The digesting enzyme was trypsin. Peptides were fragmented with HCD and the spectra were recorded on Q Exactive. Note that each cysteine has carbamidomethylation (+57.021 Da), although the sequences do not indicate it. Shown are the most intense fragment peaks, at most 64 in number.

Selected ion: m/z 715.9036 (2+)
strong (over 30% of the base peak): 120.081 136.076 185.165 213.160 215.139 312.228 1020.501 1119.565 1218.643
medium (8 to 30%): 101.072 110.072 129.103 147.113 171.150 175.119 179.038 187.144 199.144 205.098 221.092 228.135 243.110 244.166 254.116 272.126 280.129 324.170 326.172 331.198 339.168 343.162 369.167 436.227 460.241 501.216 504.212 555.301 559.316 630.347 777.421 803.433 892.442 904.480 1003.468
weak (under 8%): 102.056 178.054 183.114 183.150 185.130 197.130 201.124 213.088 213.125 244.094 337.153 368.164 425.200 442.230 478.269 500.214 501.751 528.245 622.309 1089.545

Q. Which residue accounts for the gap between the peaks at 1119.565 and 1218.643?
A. The difference is 99.078, which corresponds to valine (V), residue mass 99.068.

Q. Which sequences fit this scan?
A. LVVVQDFAVESPK
Certainty: confident

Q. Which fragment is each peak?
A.
ion	m/z
immonium Q	101.072
immonium E	102.056
immonium F	120.081
y1-H2O+	129.103
y1+	147.113
internal VV-CO	171.150
a2+	185.165
internal VV	199.144
b2+	213.160
internal VQ	228.135
internal QD	244.094
y2+	244.166
b3+	312.228
y3+	331.198
internal VQD	343.162
y4-H2O+	442.230
y4+	460.241
y9-H2O++	501.751
y6+	630.347
y7+	777.421
y8+	892.442
y9-NH3+	1003.468
y9+	1020.501
y10+	1119.565
y11+	1218.643

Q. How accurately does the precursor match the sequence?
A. The computed m/z is 715.8981; the error is therefore +7.7 ppm.